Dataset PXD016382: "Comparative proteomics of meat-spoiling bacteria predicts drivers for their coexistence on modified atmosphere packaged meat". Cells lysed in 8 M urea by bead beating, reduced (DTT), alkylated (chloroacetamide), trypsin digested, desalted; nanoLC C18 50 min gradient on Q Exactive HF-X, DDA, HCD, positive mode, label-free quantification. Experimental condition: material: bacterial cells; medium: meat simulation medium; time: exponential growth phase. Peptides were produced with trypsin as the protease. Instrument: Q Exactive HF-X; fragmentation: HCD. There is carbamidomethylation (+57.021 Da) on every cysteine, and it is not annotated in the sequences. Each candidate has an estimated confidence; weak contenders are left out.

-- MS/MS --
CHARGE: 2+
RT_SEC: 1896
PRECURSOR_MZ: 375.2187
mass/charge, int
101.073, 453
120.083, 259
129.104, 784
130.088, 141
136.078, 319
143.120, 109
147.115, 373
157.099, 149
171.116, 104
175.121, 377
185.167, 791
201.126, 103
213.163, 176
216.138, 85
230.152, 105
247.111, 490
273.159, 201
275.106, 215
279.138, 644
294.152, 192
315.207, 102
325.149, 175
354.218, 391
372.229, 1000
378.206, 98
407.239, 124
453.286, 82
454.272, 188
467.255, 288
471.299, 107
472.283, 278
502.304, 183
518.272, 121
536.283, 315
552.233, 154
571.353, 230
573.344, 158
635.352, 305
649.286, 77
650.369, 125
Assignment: VGSKVPY
Conf.: 70%
Competing matches: anything else, 30%
Assignments:
129.104 → a2
136.078 → immonium Y
157.099 → b2
216.138 → a3
273.159 → internal-GSK
279.138 → y2
315.207 → internal-SKV
354.218 → b4-H2O
372.229 → b4
378.206 → y3
453.286 → b5-H2O
454.272 → b5-NH3
471.299 → b5